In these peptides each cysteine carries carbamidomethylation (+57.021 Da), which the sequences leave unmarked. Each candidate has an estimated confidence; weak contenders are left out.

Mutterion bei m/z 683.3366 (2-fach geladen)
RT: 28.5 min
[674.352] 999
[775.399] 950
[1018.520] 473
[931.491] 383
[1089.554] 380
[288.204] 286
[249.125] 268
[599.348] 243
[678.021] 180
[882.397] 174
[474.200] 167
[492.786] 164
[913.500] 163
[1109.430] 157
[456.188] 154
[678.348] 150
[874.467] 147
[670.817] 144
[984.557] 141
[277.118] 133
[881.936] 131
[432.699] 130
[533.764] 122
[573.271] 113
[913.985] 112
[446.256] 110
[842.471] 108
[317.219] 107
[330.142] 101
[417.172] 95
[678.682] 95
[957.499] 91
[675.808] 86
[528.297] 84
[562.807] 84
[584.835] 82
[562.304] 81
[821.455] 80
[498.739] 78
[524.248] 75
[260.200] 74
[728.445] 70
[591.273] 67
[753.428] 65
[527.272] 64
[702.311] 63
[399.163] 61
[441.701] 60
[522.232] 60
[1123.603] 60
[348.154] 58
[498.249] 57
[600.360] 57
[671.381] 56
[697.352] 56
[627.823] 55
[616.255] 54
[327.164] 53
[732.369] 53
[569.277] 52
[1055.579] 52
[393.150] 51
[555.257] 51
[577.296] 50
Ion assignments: 249.125 [a2], 277.118 [b2], 317.219 [y3], 330.142 [b3-H2O], 348.154 [b3], 417.172 [b4-H2O], 446.256 [y4], 474.200 [b5-H2O], 573.271 [b6-H2O], 577.296 [y5], 591.273 [b6], 674.352 [y6], 775.399 [y7], 874.467 [y8], 931.491 [y9], 1018.520 [y10], 1089.554 [y11]
Proposed peptide: EFASGVTPMEVAK
Posterior probability: 99%
Other contenders: none close
Mods: none | Elemental formula: C60H96N14O20S | Explained intensity: 50% | Backbone bonds with an ion: 9 of 12 | Protein: Threonine--tRNA ligase (thrS, A0ABY0M127) | Protein positions: 13-25 | Precursor neutral mass: 1364.659 Da | Order not fixed by the main ion series: E1-F2, V11-K13

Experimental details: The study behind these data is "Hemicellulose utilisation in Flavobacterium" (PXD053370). Sample from Flavobacterium sp. F52. Recorded for this sample: material: whole cells; medium: minimal A medium with glucose. Cleavage enzyme: trypsin. The experiment used Orbitrap Fusion as its mass spectrometer.